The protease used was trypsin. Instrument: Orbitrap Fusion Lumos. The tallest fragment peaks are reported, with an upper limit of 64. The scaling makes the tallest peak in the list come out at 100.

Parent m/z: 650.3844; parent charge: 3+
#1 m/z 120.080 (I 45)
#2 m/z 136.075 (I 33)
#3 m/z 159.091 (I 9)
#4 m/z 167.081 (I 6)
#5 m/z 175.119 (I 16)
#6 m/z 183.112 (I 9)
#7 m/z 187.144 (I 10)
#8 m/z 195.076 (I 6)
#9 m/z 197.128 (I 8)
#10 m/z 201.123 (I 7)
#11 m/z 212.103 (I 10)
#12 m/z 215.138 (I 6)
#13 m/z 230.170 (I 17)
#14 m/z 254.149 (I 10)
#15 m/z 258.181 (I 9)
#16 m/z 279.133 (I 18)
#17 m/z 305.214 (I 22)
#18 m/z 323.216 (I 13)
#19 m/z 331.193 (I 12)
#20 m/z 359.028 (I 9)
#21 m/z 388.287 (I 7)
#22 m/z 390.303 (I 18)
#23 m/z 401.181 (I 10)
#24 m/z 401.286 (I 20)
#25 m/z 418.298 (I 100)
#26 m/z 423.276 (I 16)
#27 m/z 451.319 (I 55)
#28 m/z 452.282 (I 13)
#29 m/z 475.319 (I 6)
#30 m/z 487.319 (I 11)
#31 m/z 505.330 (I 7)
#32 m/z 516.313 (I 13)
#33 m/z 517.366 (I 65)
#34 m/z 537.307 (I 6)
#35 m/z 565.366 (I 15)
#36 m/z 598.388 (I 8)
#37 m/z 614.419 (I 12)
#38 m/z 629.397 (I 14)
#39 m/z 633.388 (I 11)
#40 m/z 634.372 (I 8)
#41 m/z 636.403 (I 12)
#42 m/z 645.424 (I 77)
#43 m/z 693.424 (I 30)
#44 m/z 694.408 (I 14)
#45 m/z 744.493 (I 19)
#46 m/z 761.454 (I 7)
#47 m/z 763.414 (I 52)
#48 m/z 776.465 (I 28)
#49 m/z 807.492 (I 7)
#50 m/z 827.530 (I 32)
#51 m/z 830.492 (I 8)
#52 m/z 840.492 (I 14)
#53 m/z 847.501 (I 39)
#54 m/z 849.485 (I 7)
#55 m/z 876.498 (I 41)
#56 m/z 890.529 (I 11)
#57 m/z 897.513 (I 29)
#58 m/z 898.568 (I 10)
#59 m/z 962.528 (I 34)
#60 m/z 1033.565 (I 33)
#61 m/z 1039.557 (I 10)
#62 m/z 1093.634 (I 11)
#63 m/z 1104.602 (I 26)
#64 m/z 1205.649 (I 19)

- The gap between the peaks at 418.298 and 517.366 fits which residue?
  gap=99.068; residue=valine (V); residue mass=99.068

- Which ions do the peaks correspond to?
    120.08 imm. F
  175.12 y1
  183.11 internal-VT-18
  201.12 internal-VT
  305.21 whole tag
  390.30 a1
  401.29 y3
  418.30 b1
  516.31 y4
  517.37 b2
  629.40 y5
  645.42 b3
  744.49 b4
  776.47 y6
  827.53 b5-18
  847.50 y7
  898.57 b6-18
  962.53 y8
  1033.57 y9
  1104.60 y10
  1205.65 y11

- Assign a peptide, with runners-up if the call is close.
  {"(+304.21)-IVQVTAADAFLDLIR": 0.99}

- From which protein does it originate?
  Excitatory amino acid transporter 1 (Slc1a3, P56564), residues 161 to 175.

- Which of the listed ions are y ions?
  y1, y3, y4, y5, y6, y7, y8, y9, y10 and y11.